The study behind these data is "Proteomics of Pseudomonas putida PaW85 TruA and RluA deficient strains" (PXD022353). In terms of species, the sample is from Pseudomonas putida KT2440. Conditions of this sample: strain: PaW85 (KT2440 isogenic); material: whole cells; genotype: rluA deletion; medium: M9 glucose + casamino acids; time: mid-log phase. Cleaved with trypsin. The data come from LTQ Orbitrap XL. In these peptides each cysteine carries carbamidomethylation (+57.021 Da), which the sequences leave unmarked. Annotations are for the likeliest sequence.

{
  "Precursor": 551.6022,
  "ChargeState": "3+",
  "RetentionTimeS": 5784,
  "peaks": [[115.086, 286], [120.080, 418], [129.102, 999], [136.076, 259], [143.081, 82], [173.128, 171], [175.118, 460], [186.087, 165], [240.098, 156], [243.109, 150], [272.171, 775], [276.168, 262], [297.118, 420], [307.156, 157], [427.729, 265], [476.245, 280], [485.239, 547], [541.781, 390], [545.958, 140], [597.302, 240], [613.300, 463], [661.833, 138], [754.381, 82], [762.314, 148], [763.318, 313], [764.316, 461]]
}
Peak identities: 175.12 y(1), 476.25 y(4), 613.30 y(5), 307.16 y(5)(2+), 427.73 y(8)(2+), 485.24 y(9)(2+), 541.78 y(10)(2+), 597.30 y(11)-NH3(2+), 297.12 b(3)-H2O
Rank 1: EGQQQIDAAVHSVDR (prob. 90%)
Mods: none
Molecular formula: C67H109N23O26
Precursor mass error: -4.0 ppm
Explained intensity: 39%
Bond coverage: 6 of 14
Taxon: Pseudomonas putida
Precursor neutral mass: 1651.785 Da